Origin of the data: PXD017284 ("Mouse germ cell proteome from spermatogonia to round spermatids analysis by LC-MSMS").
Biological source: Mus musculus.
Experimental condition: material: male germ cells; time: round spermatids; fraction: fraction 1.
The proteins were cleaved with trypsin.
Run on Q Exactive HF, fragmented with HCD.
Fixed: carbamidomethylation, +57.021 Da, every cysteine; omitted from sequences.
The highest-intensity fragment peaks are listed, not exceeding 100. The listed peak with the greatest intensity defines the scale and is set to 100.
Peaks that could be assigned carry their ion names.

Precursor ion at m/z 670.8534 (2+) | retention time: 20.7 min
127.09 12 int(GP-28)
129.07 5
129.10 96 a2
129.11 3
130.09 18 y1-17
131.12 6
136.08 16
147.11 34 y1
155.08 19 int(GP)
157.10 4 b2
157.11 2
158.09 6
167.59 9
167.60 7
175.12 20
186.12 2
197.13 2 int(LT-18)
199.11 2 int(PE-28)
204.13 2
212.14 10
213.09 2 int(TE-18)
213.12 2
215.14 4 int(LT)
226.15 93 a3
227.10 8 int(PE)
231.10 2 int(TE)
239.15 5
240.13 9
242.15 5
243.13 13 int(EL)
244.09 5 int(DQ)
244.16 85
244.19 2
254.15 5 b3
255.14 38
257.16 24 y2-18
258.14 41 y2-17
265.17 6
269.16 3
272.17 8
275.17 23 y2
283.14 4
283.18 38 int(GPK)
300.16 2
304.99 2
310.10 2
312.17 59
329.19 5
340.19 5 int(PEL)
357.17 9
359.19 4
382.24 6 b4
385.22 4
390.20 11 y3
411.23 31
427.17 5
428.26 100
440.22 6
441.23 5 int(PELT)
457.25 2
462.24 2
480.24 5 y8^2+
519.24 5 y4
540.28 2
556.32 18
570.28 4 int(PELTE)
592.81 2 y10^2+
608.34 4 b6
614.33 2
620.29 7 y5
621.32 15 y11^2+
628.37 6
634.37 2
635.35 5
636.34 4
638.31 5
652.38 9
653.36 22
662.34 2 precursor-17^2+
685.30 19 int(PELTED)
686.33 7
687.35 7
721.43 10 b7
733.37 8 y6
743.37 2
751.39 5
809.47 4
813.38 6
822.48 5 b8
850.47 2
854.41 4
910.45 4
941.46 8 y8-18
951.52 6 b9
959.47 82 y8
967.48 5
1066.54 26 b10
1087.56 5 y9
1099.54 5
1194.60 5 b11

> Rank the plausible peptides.
VGPKPELTEDQK
How sure: almost certain, 99%
Other contenders: none

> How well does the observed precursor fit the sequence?
From the calculated m/z, 670.8564, an error of -4.5 ppm follows.